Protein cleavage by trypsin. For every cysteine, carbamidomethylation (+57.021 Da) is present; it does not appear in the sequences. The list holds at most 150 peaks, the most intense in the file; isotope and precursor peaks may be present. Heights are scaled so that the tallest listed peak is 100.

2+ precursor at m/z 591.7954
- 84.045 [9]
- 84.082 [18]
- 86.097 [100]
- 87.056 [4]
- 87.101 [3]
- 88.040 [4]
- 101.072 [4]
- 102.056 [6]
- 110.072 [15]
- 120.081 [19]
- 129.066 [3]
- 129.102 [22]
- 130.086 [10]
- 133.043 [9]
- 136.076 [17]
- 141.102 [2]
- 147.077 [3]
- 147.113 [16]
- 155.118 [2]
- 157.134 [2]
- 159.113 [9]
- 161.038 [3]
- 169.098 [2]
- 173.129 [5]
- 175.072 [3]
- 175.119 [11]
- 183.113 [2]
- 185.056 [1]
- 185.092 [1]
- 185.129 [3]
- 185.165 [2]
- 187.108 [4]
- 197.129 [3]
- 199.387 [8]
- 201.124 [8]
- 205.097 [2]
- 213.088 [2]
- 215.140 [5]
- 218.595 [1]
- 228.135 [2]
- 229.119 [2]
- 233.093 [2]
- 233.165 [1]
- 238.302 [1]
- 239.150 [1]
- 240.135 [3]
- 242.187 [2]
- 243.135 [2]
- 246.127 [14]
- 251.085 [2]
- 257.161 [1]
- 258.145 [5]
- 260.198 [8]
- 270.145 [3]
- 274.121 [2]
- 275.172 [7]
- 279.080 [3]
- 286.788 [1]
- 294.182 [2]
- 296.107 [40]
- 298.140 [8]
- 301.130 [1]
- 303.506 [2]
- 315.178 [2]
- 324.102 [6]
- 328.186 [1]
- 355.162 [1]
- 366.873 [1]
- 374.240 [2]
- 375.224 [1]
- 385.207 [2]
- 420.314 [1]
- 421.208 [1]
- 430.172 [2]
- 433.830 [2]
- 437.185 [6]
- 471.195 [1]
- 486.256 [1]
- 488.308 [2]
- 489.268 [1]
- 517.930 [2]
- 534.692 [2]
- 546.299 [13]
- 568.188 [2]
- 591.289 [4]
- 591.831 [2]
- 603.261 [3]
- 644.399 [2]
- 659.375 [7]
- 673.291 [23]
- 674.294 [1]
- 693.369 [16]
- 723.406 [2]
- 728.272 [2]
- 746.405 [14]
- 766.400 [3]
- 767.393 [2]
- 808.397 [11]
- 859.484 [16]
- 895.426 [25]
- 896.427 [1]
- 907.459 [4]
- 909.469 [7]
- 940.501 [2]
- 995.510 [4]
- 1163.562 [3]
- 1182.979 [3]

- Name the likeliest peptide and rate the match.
  CYLSLGDVQK
P(correct): 99%
Close rivals: nothing close

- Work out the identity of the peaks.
  immonium L/I (86.097), a2 (296.107), y1-H2O (129.102), immonium K-NH3 (84.082), immonium Y (136.076), y8 (859.484), y1 (147.113), y7 (746.405), y1-NH3 (130.086), a1 (133.043), immonium Q-NH3 (84.045), internal LS (201.124), y6 (659.375), y2 (275.172), b2 (324.102), b3 (437.185), internal LS-CO (173.129), y2-NH3 (258.145), immonium D (88.040), immonium Q (101.072), immonium L/I 13C (87.101), y3 (374.240), internal LS-H2O (183.113), internal LGDV (385.207), internal VQ (228.135), y4 (489.268), y2-H2O (257.161)
Apparently also in the isolation window: SSLSDFGNISR (2+), giving b2 (175.072), y1 (175.119), y5 (546.299), y6 (693.369), y7 (808.397), y8 (895.426)